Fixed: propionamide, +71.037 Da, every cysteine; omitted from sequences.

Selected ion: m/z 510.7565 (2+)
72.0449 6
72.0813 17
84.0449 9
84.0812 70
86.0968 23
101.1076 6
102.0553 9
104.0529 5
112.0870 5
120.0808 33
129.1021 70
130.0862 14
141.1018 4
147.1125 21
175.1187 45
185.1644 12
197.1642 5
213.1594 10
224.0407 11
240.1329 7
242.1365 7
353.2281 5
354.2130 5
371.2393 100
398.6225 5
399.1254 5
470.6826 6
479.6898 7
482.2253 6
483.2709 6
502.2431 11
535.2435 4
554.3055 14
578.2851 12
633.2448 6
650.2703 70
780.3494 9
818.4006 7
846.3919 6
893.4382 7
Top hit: FGCRDPVR
Estimated probability: 90%
Chemical formula: C43H69N15O12S; Precursor mass error: +1.3 ppm; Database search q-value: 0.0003; Order taken from the database: F1-R4, P6-V7
Peak assignments: 72.08 immonium V | 112.09 immonium R-NH3 | 120.08 immonium F | 175.12 y1 | 353.23 y3-H2O | 354.21 y3-NH3 | 371.24 y3 | 502.24 precursor-NH3++ | 535.24 b4 | 633.24 b5-NH3 | 650.27 b5 | 818.40 a7 | 846.39 b7

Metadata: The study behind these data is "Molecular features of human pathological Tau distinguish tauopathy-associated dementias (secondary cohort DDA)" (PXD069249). Sample origin: Homo sapiens. Recorded for this sample: material: brain tissue, Brodmann area 39; extract: sarkosyl-insoluble fraction; clinical group: Pick's disease. Protein digestion was performed with trypsin. Setup: Q Exactive HF, HCD.